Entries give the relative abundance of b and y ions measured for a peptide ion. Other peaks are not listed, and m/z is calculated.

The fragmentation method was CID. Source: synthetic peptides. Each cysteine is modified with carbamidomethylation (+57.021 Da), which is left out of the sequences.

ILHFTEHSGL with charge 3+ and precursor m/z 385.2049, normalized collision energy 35
132.102 ... 3 y1
189.123 ... 2 y2
227.175 ... 2 b2
276.155 ... 4 y3
306.679 ... 2 b5++
364.234 ... 14 b3
395.690 ... 4 y7++
439.730 ... 7 b7++
464.220 ... 22 y8++
483.246 ... 4 b8++
511.756 ... 38 b9++
520.762 ... 100 y9++
542.257 ... 4 y5
643.305 ... 4 y6
790.373 ... 6 y7

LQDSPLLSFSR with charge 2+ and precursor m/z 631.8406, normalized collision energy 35
242.150 ... 21 b2
262.151 ... 3 y2
357.177 ... 10 b3
409.219 ... 12 y3
410.240 ... 3 y7++
444.209 ... 14 b4
496.251 ... 38 y4
575.299 ... 11 y10++
609.336 ... 12 y5
654.346 ... 4 b6
722.420 ... 3 y6
767.430 ... 14 b7
819.472 ... 57 y7
854.462 ... 5 b8
906.504 ... 27 y8
1001.530 ... 2 b9
1021.531 ... 100 y9
1088.562 ... 1 b10

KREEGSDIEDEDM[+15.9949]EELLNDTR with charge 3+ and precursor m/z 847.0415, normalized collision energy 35
276.167 ... 21 y2
285.203 ... 1 b2
391.194 ... 6 y3
401.688 ... 4 b7++
414.246 ... 2 b3
430.727 ... 2 y7++
458.230 ... 4 b8++
505.237 ... 28 y4
522.751 ... 7 b9++
543.289 ... 5 b4
568.766 ... 5 y9++
580.265 ... 22 b10++
600.310 ... 14 b5
618.321 ... 39 y5
626.280 ... 2 y10++
644.786 ... 6 b11++
687.342 ... 4 b6
702.300 ... 38 b12++
731.405 ... 35 y6
748.315 ... 4 y12++
775.817 ... 10 b13++
802.369 ... 25 b7
812.836 ... 8 y13++
860.447 ... 23 y7
869.378 ... 6 y14++
904.860 ... 24 b15++
915.453 ... 9 b8
926.891 ... 2 y15++
961.402 ... 36 b16++
970.407 ... 2 y16++
989.490 ... 18 y8
998.918 ... 3 y17++
1017.944 ... 40 b17++
1044.496 ... 14 b9
1063.439 ... 3 y18++
1074.965 ... 8 b18++
1127.961 ... 2 y19++
1132.479 ... 100 b19++
1136.525 ... 19 y9
1159.523 ... 10 b10
1183.003 ... 3 b20++
1206.011 ... 3 y20++
1251.552 ... 10 y10
1288.565 ... 6 b11
1380.595 ... 9 y11
1403.592 ... 8 b12
1495.622 ... 3 y12
1624.664 ... 2 y13

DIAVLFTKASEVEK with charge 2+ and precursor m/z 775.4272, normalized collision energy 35
229.118 ... 10 b2
276.155 ... 5 y2
300.155 ... 40 b3
375.224 ... 9 y3
399.224 ... 29 b4
446.243 ... 2 y8++
504.266 ... 5 y4
512.308 ... 13 b5
519.777 ... 6 y9++
576.319 ... 27 y10++
591.298 ... 16 y5
625.853 ... 32 y11++
659.376 ... 8 b6
661.372 ... 50 y12++
662.336 ... 44 y6
717.914 ... 24 y13++
760.424 ... 8 b7
790.430 ... 21 y7
888.519 ... 2 b8
891.478 ... 53 y8
959.556 ... 9 b9
1038.547 ... 100 y9
1046.588 ... 5 b10
1151.631 ... 80 y10
1175.631 ... 9 b11
1250.699 ... 10 y11
1274.699 ... 5 b12
1321.736 ... 7 y12
1403.742 ... 7 b13

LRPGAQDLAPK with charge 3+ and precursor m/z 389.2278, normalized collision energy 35
147.113 ... 3 y1
212.637 ... 1 b4++
214.647 ... 4 y4++
244.166 ... 14 y2
248.156 ... 21 b5++
270.192 ... 42 b2
272.160 ... 5 y5++
312.185 ... 100 b6++
315.203 ... 35 y3
336.190 ... 18 y6++
367.245 ... 5 b3
369.698 ... 30 b7++
371.708 ... 7 y7++
424.267 ... 3 b4
426.240 ... 48 b8++
428.287 ... 26 y4
448.745 ... 67 y9++
461.759 ... 21 b9++
495.304 ... 20 b5
510.285 ... 4 b10++
526.796 ... 7 y10++
543.314 ... 65 y5
623.362 ... 6 b6
671.372 ... 6 y6
738.389 ... 6 b7

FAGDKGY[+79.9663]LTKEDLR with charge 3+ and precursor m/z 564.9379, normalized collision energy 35
175.119 ... 2 y1
219.113 ... 5 b2
276.134 ... 1 b3
288.203 ... 48 y2
330.687 ... 3 y5++
381.211 ... 3 y6++
391.161 ... 5 b4
403.230 ... 3 y3
437.753 ... 3 y7++
466.699 ... 3 b8++
517.223 ... 3 b9++
519.256 ... 3 b5
532.273 ... 22 y4
559.268 ... 21 y8++
581.271 ... 2 b10++
587.779 ... 8 y9++
645.792 ... 1 b11++
651.826 ... 6 y10++
660.367 ... 5 y5
703.305 ... 100 b12++
709.340 ... 5 y11++
737.851 ... 39 y12++
759.847 ... 1 b13++
761.415 ... 2 y6
773.369 ... 9 y13++
819.307 ... 2 b7
932.391 ... 3 b8
1033.439 ... 4 b9

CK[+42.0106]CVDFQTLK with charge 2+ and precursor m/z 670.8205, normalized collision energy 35
260.197 ... 4 y2
331.143 ... 29 b2
361.245 ... 11 y3
376.203 ... 5 y6++
425.737 ... 2 y7++
426.673 ... 2 b6++
489.303 ... 10 y4
490.702 ... 3 b7++
491.174 ... 21 b3
505.752 ... 2 y8++
541.226 ... 6 b8++
590.242 ... 17 b4
590.805 ... 4 y9++
597.768 ... 2 b9++
636.372 ... 33 y5
705.269 ... 17 b5
751.398 ... 51 y6
850.467 ... 35 y7
852.338 ... 6 b6
980.396 ... 9 b7
1010.498 ... 100 y8
1081.444 ... 4 b8
1180.603 ... 1 y9
1194.528 ... 16 b9